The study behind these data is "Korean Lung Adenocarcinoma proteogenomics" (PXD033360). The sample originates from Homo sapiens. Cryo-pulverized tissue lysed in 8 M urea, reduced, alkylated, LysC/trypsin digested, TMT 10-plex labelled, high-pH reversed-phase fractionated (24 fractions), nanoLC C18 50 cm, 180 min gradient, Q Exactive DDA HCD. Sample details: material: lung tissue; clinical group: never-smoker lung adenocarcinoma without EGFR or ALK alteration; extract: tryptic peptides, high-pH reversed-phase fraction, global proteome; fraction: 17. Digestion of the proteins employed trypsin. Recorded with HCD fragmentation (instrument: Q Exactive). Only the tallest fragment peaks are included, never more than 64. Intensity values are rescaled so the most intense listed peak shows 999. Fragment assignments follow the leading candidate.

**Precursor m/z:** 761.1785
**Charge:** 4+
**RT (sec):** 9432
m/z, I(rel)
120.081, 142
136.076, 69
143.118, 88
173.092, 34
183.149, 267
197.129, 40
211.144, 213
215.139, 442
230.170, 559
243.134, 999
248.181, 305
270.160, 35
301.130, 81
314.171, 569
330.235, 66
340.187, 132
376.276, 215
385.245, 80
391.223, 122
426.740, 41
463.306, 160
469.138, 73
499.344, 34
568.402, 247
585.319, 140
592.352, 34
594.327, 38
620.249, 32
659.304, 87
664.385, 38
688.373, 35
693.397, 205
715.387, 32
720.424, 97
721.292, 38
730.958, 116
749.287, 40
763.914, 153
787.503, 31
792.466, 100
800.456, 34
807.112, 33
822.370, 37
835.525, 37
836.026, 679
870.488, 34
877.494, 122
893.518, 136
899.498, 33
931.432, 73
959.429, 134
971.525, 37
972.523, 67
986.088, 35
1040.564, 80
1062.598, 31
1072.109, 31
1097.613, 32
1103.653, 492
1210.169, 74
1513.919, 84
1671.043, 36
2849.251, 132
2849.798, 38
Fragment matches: 120.081 [F immonium]; 136.076 [Y immonium]; 183.149 [int(PL-CO)]; 197.129 [int(VP)]; 211.144 [int(PL)]; 215.139 [a2]; 230.170 [intact tag]; 243.134 [b2]; 301.130 [int(YH)]; 314.171 [b3]; 340.187 [int(PLE)]; 376.276 [y1]; 463.306 [y2]; 568.402 [int(PLK(tmt))]; 592.352 [y3]; 659.304 [int(PLEFGD)]; 693.397 [y4]; 730.958 [y9(2+)]; 787.503 [y10(2+)]; 792.466 [y5]; 807.112 [y17(3+)]; 836.026 [y11(2+)]; 893.518 [y6]; 986.088 [y13(2+)]; 1072.109 [y15(2+)]; 1103.653 [y8]; 1210.169 [y17(2+)]; 1671.043 [y11]
Sequences that fit:
1. LEAVPLEFGDYHPLK(tmt)PITVTESK(tmt) | very high
Mods: a TMT 6/10/11-plex tag on K15 and a TMT 6/10/11-plex tag on K23 | Molecular formula: C136[13C]8H227N29[15N]2O40 | Error: -1.4 ppm | Share of listed intensity explained: 71% | Residues the ladder does not order: L1-E2, V4-L6, E7-F8, G9-D10, Y11-H12, P16-I17